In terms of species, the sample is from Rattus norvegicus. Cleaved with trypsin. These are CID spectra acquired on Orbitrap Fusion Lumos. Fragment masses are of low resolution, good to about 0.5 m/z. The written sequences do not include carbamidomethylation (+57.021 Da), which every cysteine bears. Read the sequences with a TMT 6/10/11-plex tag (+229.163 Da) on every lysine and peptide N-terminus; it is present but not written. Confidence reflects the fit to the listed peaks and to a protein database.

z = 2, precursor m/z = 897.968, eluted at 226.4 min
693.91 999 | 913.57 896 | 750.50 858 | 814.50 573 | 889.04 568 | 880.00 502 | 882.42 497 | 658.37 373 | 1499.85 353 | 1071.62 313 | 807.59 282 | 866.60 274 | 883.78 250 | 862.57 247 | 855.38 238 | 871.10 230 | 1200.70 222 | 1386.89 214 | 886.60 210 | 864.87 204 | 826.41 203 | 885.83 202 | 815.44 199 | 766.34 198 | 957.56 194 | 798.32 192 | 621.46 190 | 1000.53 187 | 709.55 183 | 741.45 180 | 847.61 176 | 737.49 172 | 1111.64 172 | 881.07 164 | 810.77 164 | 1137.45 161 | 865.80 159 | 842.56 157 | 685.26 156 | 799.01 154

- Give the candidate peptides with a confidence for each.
  TVDIGVVSAEDALNY, 0.99

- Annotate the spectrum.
  913.57,b7+
814.50,b6+
889.04,p-H2O++
882.42,y8+
658.37,b4+
1499.85,b13+
1071.62,b9+
1200.70,b10+
1386.89,b12+
815.44,b6+ 13C
1000.53,b8+
1137.45,y11+

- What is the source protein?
  NADH dehydrogenase [ubiquinone] iron-sulfur protein 2, mitochondrial (Ndufs2, Q641Y2), residues 272 to 286.

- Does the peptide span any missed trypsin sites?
  None were missed.

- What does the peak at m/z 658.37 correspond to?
  m/z 658.37 is assigned as b4+, that is, the first 4 residues (TVDI), charge 1+.